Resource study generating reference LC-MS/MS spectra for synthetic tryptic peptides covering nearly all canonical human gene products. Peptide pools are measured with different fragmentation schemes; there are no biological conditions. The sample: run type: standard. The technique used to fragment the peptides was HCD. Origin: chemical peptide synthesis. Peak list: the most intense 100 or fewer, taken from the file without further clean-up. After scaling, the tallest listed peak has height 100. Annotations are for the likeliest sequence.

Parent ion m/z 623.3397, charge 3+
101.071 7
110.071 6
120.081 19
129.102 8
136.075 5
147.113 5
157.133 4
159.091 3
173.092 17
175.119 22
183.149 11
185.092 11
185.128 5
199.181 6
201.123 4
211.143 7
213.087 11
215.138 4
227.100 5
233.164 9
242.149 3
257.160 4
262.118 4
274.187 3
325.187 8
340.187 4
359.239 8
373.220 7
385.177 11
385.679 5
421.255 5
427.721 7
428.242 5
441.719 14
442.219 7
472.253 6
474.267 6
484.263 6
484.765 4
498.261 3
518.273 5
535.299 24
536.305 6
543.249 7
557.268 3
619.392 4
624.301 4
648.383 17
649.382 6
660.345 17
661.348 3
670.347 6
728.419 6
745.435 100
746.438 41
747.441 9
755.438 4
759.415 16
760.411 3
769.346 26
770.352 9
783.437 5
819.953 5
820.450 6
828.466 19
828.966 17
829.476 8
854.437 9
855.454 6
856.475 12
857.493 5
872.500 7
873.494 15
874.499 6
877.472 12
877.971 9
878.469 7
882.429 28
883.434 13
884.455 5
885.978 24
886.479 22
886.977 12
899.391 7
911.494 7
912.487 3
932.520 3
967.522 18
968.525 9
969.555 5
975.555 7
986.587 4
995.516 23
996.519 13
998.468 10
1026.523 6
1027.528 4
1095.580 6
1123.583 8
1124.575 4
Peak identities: y1 175.119; y2 274.187; y3 421.255; y4 535.299; y5 648.383; y6 745.435; y6++ 373.220; y7 873.494; y8 986.587; y14++ 828.466; y15++ 885.978; b2 213.087; b5 543.249; b7 769.346; b7++ 385.177; b8 882.429; b8++ 441.719; b9 995.516; b9++ 498.261; b10 1123.583; y2-NH3 257.160; y4-NH3 518.273; y7-NH3 856.475; y8-NH3 969.555; y14-NH3++ 819.953; y15-NH3++ 877.472; a2 185.092; a8 854.437; a9 967.522; a10 1095.580; internal PL-CO 183.149; internal PL 211.143; internal LQ 242.149; internal NF 262.118; internal PLN 325.187; internal PEL 340.187; internal PLNF 472.253; internal LNFV 474.267; Imm-Q 101.071; Imm-F 120.081; b7++ isotope 385.679; b8++ isotope 442.219; y4 isotope 536.305; y5 isotope 649.382; y6 isotope 746.438; y6 2nd isotope 747.441; b7 isotope 770.352; y14-NH3++ isotope 820.450; y14++ isotope 828.966; y7 isotope 874.499; y15-NH3++ isotope 877.971; y15-NH3++ 2nd isotope 878.469; b8 isotope 883.434; y15++ isotope 886.479; y15++ 2nd isotope 886.977; a9 isotope 968.525; b9 isotope 996.519
Sequence: PDSSRPELLQPLNFVR
Conf.: 99%
Molecular formula: C83H134N24O25
Calculated monoisotopic mass: 1866.9952 Da